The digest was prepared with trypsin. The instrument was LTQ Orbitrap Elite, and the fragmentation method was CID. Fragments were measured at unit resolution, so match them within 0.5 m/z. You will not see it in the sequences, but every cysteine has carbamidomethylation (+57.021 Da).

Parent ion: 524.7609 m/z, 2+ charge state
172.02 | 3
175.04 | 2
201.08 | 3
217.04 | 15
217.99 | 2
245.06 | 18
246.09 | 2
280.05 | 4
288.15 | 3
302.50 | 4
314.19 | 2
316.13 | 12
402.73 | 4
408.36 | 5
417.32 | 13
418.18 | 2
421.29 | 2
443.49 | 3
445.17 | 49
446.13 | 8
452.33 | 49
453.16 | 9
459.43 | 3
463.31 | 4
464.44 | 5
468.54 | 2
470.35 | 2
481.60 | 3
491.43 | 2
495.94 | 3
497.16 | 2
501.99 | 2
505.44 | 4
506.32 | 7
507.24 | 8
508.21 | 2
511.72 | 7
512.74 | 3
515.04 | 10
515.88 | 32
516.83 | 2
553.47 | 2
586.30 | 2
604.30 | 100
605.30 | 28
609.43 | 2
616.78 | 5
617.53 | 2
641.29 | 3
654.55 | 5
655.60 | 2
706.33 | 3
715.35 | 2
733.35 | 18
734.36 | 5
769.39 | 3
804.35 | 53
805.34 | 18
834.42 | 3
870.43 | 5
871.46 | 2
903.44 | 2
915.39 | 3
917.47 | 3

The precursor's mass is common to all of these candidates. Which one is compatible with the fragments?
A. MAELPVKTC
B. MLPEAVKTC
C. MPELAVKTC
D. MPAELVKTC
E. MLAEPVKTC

Answer: E

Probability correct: 99%
Marked peaks: a2 217.04; b2 245.06; y2 280.05; a3 288.15; b3 316.13; b4 445.17; b4 isotope 446.13; y4 507.24; y4 isotope 508.21; prec-H2O++ 515.88; y5-H2O 586.30; y5 604.30; y5 isotope 605.30; b6 641.29; y6-H2O 715.35; y6 733.35; y6 isotope 734.36; b7 769.39; y7 804.35; y7 isotope 805.34; b8 870.43; b8 isotope 871.46; y8 917.47